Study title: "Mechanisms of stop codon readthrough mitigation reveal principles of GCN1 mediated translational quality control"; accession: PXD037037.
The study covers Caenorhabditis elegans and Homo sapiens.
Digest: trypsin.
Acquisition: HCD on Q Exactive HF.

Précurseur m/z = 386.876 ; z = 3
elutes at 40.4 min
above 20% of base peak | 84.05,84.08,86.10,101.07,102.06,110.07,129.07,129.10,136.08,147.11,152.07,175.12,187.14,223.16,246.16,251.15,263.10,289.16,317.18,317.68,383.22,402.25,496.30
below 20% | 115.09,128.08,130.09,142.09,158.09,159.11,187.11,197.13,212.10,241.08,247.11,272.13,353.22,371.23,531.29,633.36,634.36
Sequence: K(+58.01)ALQEELNR - 0.70
Measured neutral mass: 1157.606 Da
Fragment ions: y1 (175.12), y2 (289.16), y3 (402.25), y4 (531.29), b3 (371.23), y1-NH3 (158.09), y2-NH3 (272.13), b3-H2O (353.22), a1 (159.11), immonium E-H2O (84.05), immonium L/I (86.10), immonium Q (101.07), immonium E (102.06)